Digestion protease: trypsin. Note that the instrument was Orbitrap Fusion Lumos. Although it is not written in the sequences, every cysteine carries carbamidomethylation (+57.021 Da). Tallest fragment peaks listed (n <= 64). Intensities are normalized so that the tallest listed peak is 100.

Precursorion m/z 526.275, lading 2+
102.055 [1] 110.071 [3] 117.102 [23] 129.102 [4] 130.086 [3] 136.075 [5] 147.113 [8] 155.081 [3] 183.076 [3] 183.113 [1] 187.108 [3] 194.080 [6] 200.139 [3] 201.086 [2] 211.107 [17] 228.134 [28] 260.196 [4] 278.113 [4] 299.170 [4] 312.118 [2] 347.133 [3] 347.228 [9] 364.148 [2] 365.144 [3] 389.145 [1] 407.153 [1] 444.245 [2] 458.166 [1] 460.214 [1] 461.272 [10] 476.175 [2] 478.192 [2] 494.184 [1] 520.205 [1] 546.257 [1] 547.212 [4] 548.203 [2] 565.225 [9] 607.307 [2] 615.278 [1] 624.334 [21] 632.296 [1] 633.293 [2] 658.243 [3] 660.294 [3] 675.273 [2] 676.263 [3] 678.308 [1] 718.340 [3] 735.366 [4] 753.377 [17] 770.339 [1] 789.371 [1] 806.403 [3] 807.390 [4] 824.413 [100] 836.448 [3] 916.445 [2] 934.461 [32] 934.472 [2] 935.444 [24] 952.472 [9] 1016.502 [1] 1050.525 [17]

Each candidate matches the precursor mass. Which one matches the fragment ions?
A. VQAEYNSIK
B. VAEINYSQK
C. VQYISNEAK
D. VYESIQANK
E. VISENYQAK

Answer: A, VQAEYNSIK.

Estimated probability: 0.99
Assignments: 102.06 = E immonium | 129.10 = y1-H2O+ | 130.09 = y1-NH3+ | 136.08 = Y immonium | 147.11 = y1+ | 183.08 = int. AE-H2O | 200.14 = a2+ | 201.09 = int. AE | 211.11 = b2-NH3+ | 228.13 = b2+ | 260.20 = y2+ | 278.11 = int. YN | 299.17 = b3+ | 347.13 = int. YNS-H2O | 347.23 = y3+ | 364.15 = int. AEY | 365.14 = int. YNS | 389.15 = int. EYN-H2O | 407.15 = int. EYN | 444.25 = y4-NH3+ | 461.27 = y4+ | 478.19 = int. AEYN | 494.18 = int. EYNS | 607.31 = y5-NH3+ | 624.33 = y5+ | 735.37 = y6-H2O+ | 753.38 = y6+ | 806.40 = y7-H2O+ | 807.39 = y7-NH3+ | 824.41 = y7+ | 934.46 = y8-H2O+ | 935.44 = y8-NH3+ | 952.47 = y8+